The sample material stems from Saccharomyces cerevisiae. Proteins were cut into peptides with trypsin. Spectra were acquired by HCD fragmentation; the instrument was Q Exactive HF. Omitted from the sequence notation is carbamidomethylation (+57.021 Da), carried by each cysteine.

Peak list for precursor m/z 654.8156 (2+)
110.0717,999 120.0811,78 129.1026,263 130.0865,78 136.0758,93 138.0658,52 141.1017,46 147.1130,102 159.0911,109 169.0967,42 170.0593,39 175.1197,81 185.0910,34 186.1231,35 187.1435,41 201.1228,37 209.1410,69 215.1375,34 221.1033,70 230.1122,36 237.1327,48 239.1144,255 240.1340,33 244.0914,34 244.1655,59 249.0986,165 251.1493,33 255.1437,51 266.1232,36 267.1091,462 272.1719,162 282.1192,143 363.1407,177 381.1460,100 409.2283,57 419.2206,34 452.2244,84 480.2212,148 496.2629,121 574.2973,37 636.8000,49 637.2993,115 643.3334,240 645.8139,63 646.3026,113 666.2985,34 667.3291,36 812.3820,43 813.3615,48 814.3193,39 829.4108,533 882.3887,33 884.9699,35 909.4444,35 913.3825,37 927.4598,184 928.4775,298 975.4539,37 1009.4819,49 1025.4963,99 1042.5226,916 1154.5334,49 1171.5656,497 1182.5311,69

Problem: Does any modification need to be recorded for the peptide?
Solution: No, none.

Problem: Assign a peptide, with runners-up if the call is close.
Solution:
1. HENVWFSHPR, secure, 99%

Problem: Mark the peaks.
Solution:
110.0717: imm H
120.0811: imm F
159.0911: imm W
175.1197: y(1)
239.1144: a(2)
244.0914: internal EN
249.0986: b(2)-H2O
255.1437: y(2)-NH3
267.1091: b(2)
272.1719: y(2)
363.1407: b(3)-H2O
409.2283: y(3)
452.2244: a(4)
480.2212: b(4)
496.2629: y(4)
643.3334: y(5)
645.8139: prec-H2O++
646.3026: prec-NH3++
666.2985: b(5)
812.3820: y(6)-NH3
813.3615: b(6)
829.4108: y(6)
882.3887: b(7)-H2O
928.4775: y(7)
1025.4963: y(8)-NH3
1042.5226: y(8)
1154.5334: y(9)-NH3
1171.5656: y(9)

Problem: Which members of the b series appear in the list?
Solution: b2, b4, b5 and b6.

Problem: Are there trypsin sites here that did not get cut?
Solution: No missed sites.

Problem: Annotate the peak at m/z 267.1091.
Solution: m/z 267.1091 corresponds to b(2), i.e. the first 2 residues (HE), charge 1+.